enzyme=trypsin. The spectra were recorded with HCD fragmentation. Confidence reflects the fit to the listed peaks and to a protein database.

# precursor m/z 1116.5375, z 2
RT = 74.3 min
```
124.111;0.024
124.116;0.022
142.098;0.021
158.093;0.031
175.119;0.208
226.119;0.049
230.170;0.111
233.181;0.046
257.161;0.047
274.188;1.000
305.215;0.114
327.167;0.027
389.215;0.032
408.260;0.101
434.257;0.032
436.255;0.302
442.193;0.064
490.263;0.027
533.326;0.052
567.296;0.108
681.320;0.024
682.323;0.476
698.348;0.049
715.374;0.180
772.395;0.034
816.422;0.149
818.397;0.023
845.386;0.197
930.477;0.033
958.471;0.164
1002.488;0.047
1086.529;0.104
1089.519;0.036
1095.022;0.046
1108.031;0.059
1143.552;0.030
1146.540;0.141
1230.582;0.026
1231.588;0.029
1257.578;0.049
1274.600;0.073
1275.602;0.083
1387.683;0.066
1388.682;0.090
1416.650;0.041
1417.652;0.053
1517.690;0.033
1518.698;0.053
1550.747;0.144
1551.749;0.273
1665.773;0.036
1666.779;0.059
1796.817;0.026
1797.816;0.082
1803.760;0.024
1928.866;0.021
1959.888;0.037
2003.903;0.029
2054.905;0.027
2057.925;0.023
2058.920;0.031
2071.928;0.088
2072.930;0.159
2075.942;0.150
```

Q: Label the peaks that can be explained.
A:
y1-NH3 158.093
y1 175.119
int. PQ 226.119
y2-NH3 257.161
y2 274.188
intact tag 305.215
int. TPQ 327.167
y3 389.215
a1 408.260
b1 436.255
int. PQTD 442.193
y4 490.263
b2 567.296
b3 682.323
y6-NH3 698.348
y6 715.374
y7 816.422
b4 845.386
a5 930.477
b5 958.471
y9 1002.488
b6 1086.529
y10 1089.519
precursor-NH3^2 1108.031
b7 1143.552
y11 1146.540
b8 1230.582
b8 iso1 1231.588
y12-NH3 1257.578
y12 1274.600
y12 iso1 1275.602
y13 1387.683
y13 iso1 1388.682
b10 1416.650
b10 iso1 1417.652
b11 1517.690
b11 iso1 1518.698
y14 1550.747
y15 1665.773
y15 iso1 1666.779
y16 1796.817

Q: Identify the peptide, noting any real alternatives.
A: [TMTpro]-MMDYLQGSGETPQTDVR (prob. 0.99)